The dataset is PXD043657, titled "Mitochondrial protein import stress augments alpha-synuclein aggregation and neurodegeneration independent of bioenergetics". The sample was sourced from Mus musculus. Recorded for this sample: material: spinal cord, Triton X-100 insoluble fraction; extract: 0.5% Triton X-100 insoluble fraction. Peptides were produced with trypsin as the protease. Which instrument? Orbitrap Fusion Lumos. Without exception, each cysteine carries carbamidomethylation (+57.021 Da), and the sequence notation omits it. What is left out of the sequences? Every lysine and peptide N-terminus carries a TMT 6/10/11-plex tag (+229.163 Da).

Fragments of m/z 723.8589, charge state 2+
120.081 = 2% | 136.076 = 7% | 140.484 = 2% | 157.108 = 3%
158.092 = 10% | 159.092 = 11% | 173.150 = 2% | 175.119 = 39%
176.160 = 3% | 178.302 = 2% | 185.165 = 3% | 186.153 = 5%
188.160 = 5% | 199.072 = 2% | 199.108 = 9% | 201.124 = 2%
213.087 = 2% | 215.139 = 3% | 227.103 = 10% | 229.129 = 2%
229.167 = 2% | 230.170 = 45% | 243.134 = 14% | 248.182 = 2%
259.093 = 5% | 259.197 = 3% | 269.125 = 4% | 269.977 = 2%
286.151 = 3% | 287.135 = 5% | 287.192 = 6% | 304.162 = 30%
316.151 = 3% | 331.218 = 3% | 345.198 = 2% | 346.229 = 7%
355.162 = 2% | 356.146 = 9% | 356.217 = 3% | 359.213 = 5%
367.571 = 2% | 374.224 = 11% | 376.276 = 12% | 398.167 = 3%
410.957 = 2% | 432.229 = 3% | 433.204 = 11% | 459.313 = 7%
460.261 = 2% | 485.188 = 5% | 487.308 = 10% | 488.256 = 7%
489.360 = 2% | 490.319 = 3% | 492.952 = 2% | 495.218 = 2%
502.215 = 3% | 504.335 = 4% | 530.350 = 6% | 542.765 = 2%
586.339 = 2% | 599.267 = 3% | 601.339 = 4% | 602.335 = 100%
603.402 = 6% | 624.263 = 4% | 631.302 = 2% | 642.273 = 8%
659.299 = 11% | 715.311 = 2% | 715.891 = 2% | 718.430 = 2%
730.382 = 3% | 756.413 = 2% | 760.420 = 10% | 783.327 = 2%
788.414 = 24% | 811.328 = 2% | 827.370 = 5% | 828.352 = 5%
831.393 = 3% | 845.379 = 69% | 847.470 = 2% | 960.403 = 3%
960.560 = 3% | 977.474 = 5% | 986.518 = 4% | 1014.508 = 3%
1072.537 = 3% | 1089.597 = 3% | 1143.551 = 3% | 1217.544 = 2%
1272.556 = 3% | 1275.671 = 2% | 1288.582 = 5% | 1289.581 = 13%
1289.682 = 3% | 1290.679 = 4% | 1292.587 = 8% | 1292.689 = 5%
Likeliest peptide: GSLDWPEEER
Conf.: 0.99
Molecular formula: C60[13C]4H96N15[15N]O22 | Calculated monoisotopic mass: 1445.6990 Da | Bond coverage: 8 of 9 | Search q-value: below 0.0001 | Observed mass: 1445.703 Da
Interpreted peaks: y1 at 175.119, y2 at 304.162, y3 at 433.204, y5 at 659.299, y6 at 845.379, y7 at 960.403, b1 at 287.192, b2 at 374.224, b3 at 487.308, b4 at 602.335, b5 at 788.414, b7 at 1014.508, b8 at 1143.551, y1-18 at 157.108, y1-17 at 158.092, y2-18 at 286.151, y2-17 at 287.135, y5-17 at 642.273, y6-18 at 827.370, y6-17 at 828.352, b2-18 at 356.217, a1 at 259.197, a2 at 346.229, a3 at 459.313, a5 at 760.420, a7 at 986.518, int. PE-28 at 199.108, int. SL at 201.124, int. PE at 227.103, int. EE at 259.093, int. SLD at 316.151, int. PEE at 356.146, int. PEEE at 485.188, imm. W at 159.092, whole tag at 230.170
Apparently also in the isolation window: EELEDLNK [z=2] - y1 at 376.276, b2 at 488.256, y2 at 490.319, b3 at 601.339, y3 at 603.402, y4 at 718.430, b4 at 730.382, y5 at 847.470, y6 at 960.560, b7 at 1072.537, y7 at 1089.597